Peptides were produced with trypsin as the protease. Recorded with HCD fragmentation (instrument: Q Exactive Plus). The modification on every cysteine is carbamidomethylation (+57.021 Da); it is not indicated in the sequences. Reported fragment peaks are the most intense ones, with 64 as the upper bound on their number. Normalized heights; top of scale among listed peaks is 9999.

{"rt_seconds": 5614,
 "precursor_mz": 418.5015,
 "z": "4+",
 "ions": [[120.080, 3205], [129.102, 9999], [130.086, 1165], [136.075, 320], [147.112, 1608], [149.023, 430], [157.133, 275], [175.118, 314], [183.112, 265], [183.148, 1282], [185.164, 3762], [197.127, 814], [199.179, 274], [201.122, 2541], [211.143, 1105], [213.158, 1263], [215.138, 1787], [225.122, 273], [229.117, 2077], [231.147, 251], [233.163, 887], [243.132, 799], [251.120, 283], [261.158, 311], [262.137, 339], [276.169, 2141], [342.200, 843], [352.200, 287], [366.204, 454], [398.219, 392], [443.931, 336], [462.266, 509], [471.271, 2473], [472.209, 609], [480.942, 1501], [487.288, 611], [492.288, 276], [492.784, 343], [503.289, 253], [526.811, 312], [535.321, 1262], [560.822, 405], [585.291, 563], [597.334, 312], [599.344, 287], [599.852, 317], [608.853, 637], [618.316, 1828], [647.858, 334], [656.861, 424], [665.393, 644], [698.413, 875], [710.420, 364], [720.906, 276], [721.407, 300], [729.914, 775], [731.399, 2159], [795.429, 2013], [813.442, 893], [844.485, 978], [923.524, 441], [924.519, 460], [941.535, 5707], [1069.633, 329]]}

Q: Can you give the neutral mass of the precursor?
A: The value is 1669.977 Da, the product of (m/z − 1.00728) and 4.

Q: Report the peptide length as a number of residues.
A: 14 residues.

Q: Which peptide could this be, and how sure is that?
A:
  IVELFKPLIAREDK [firm, 99%]

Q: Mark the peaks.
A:
immonium F 120.080
y1-H2O 129.102
y1-NH3 130.086
y1 147.112
int(PL-CO) 183.148
a2 185.164
int(VE-CO) 201.122
int(PL) 211.143
b2 213.158
int(EL-CO) 215.138
int(EL-H2O) 225.122
int(VE) 229.117
int(LF-CO) 233.163
int(EL) 243.132
int(LF) 261.158
y2 262.137
int(FK) 276.169
b3 342.200
y6^2+ 366.204
y11^3+ 443.931
y8-H2O^2+ 462.266
y8^2+ 471.271
int(ARED) 472.209
y9-NH3^2+ 526.811
y9^2+ 535.321
y10-H2O^2+ 599.852
y10^2+ 608.853
y5 618.316
y11^2+ 665.393
y12-H2O^2+ 720.906
y12-NH3^2+ 721.407
y12^2+ 729.914
y6 731.399
y7 844.485
y8-H2O 923.524
y8 941.535
y9 1069.633

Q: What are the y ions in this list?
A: y1, y2, y5, y6, y7, y8, y9, y10, y11 and y12.

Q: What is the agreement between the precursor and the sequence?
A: The error is +0.1 ppm, given a calculated m/z of 418.5014.